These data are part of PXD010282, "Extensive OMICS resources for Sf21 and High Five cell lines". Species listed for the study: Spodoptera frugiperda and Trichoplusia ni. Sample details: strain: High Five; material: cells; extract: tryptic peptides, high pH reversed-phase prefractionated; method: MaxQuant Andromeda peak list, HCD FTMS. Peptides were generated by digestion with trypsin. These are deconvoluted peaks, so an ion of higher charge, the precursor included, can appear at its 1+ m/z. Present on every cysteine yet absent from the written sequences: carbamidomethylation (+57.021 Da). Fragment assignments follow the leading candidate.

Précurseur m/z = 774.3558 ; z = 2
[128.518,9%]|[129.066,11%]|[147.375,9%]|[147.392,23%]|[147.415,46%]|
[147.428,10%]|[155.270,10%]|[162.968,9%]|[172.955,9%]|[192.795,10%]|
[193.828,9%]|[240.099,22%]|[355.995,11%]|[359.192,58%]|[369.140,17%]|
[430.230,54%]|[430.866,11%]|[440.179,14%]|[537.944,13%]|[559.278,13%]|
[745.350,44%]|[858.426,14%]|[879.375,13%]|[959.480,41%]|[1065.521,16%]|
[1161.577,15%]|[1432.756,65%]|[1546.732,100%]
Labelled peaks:
  359.192 y3 +PDK
  430.230 y4 +A
  559.278 y5 +E
  745.350 y6 +W
  858.426 y7 +L
  959.480 y8 +T
  1161.577 y10 +AM
  240.099 b2-H2O
  369.140 b3-H2O
  440.179 b4-H2O
Possible peptides:
* EQEAMTLWEAPDK, 99%
PTMs: none; Precursor mass error: -0.2 ppm; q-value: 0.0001; Precursor neutral mass: 1546.697 Da; Residues whose order the peaks leave open: E1-E3, A4-M5, P11-K13